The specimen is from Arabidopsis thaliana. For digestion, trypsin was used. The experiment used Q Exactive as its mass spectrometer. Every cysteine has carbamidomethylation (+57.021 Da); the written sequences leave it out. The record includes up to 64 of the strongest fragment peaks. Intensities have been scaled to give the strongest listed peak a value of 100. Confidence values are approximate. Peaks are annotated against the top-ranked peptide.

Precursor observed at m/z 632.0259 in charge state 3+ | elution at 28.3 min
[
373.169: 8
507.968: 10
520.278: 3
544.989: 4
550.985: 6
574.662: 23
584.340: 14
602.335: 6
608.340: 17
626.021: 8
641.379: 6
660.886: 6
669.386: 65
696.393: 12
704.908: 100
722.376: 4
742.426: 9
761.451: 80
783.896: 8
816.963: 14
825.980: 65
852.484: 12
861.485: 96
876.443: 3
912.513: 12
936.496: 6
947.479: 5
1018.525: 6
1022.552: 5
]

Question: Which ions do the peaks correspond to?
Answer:
696.393 → y5
520.278 → y8²⁺ +ELT
584.340 → y9²⁺ +K
669.386 → y11²⁺ +GL
704.908 → y12²⁺ +A
761.451 → y13²⁺ +L
825.980 → y14²⁺ +E
550.985 → y14³⁺
861.485 → y15²⁺ +A
574.662 → y15³⁺
373.169 → b4
1022.552 → y8-NH3
816.963 → y14-H2O²⁺
852.484 → y15-H2O²⁺
626.021 → prec-H2O³⁺

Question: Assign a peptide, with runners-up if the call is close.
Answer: ATAELAGLKELTVEHRR, 99%